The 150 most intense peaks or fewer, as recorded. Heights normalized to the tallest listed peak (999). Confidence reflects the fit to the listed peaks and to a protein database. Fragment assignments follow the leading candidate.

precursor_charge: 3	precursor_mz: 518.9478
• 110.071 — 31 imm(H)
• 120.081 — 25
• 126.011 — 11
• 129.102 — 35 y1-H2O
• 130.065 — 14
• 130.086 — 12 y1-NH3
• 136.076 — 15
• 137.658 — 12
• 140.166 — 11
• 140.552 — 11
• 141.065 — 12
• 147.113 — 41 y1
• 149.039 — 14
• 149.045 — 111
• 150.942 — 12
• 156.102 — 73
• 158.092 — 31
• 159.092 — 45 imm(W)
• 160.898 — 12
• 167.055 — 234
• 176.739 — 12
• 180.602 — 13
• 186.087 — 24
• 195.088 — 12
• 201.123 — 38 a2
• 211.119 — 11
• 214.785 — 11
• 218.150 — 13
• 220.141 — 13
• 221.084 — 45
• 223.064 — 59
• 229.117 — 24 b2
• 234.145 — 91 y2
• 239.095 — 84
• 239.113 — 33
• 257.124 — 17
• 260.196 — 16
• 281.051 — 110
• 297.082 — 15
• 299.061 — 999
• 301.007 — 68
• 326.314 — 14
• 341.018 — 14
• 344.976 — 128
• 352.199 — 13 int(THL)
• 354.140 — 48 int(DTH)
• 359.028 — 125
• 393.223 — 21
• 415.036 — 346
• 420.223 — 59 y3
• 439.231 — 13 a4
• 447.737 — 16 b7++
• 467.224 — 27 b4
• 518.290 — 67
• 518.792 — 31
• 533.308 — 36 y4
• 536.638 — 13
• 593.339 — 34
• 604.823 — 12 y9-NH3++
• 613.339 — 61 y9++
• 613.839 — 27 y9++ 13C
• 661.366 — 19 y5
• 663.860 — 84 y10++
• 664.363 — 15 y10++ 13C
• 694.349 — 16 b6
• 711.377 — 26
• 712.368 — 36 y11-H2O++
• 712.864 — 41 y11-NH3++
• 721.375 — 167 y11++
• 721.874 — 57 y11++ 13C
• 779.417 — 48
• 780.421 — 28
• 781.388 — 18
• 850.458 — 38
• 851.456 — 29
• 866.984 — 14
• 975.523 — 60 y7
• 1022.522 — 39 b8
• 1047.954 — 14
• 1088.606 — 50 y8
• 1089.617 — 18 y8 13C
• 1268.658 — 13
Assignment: IDTHLNK(lac)QLWSK
How sure: 90%
Alternatives: none
Formula: C70H111N19O21
Calculated mass: 1553.8202 Da
Mass error: +0.9 ppm
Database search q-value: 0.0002
Observed mass: 1553.822 Da
Residues whose order the peaks leave open: none

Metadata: Sample source (organism): Frankliniella sp. BIOUG14947-G11. The sample: material: whole insect; extract: anti-lactyllysine immunoaffinity enrichment. The protease here was trypsin. Fragmentation by HCD; spectra measured on Q Exactive HF.